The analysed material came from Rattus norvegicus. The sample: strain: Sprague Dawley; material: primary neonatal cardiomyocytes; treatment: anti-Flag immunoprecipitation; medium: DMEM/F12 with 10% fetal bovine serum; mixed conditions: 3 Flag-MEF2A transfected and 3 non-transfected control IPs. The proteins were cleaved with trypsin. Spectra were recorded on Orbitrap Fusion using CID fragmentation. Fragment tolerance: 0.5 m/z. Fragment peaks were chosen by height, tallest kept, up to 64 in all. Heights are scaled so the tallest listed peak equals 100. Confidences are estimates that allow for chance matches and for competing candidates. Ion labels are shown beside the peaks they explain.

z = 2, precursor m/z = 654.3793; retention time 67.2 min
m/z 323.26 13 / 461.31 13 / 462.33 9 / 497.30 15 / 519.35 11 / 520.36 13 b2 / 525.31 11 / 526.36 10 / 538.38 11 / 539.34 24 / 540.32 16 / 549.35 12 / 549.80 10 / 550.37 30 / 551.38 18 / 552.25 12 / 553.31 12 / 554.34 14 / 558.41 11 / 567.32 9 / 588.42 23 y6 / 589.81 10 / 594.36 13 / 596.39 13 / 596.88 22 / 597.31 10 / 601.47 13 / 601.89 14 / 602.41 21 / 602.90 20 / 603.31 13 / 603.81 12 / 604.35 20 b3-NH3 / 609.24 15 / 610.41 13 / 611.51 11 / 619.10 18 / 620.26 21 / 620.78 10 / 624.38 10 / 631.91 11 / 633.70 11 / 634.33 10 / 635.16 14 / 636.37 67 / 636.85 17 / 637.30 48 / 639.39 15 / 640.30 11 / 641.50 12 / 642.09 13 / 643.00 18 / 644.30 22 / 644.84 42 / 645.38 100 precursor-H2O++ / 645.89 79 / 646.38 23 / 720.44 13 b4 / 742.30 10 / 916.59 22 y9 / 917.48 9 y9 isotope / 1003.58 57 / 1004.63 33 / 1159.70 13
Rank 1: [iTRAQ8plex]-SQTVGLGSVR [55%]
Neutral mass: 1306.744 Da